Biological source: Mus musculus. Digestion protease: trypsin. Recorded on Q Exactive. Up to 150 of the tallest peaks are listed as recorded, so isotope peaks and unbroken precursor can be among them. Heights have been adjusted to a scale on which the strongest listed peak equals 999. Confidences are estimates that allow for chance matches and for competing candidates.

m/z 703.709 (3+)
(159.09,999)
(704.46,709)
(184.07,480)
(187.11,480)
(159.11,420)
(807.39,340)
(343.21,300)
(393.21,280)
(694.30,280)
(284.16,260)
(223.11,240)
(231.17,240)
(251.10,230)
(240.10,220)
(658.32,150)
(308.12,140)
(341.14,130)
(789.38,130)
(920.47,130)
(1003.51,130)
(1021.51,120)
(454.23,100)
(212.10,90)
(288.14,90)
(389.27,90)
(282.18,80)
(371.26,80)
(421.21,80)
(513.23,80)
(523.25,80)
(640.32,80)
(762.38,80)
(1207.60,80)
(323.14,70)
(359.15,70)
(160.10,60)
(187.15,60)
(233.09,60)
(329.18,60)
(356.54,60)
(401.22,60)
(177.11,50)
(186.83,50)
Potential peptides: {"YSGLASDLLTWIEQTISVL": 0.99}
Chemical formula: C97H153N21O31
Calculated mass: 2108.1041 Da
Intensity explained: 60%
Bond coverage: 9 of 18
Protein: Spectrin beta chain, erythrocytic (Sptb, P15508)
Position in protein: 307-325
Precursor neutral mass: 2108.105 Da
Marked peaks:
- 159.09: imm(W)
- 159.11: int SV-28
- 160.10: imm(W)+i
- 187.11: int SV
- 223.11: a2
- 231.17: y2
- 233.09: b2-18
- 251.10: b2
- 288.14: int TW
- 308.12: b3
- 341.14: int EQT-18
- 359.15: int EQT
- 393.21: a4
- 401.22: int LTW
- 421.21: b4
- 694.30: b7
- 789.38: b8-18
- 807.39: b8
- 920.47: b9
- 1003.51: b10-18
- 1021.51: b10
- 1207.60: b11